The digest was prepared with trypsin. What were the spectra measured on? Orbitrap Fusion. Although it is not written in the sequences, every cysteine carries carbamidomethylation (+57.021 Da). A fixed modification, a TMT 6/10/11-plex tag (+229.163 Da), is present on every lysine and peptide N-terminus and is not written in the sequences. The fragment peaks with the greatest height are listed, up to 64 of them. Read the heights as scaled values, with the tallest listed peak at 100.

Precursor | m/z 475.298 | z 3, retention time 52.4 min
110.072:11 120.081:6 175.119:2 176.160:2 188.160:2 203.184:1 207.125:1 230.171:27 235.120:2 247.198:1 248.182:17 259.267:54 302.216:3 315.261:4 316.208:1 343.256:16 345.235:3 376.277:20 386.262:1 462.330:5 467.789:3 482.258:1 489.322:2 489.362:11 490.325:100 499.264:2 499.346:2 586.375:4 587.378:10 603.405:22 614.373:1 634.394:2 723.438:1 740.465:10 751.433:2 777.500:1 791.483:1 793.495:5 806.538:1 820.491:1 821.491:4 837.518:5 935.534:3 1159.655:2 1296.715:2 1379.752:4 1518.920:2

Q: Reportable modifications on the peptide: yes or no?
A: No, none.

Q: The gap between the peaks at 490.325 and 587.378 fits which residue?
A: Between the peaks lies a gap of 97.053, matching proline (P), for which the residue mass is 97.053.

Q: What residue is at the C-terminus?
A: Lysine, K.

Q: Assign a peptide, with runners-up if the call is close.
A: LFPPHNIK - 0.99

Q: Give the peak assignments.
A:
376.277 y1
489.362 y2
603.405 y3
740.465 y4
837.518 y5
467.789 y6²⁺
343.256 b1
490.325 b2
587.378 b3
821.491 b5
935.534 b6
586.375 y3-NH3
723.438 y4-NH3
820.491 y5-NH3
315.261 a1
462.330 a2
793.495 a5
207.125 PH-CO internal
235.120 PH internal
110.072 imm H
120.081 imm F
230.171 whole tag

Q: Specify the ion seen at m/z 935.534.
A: The annotation at m/z 935.534 is b6, which stands for the first 6 residues (LFPPHN), charge 1+.

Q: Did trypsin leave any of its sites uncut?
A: No missed cleavages.

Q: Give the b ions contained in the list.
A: b1, b2, b3, b5 and b6.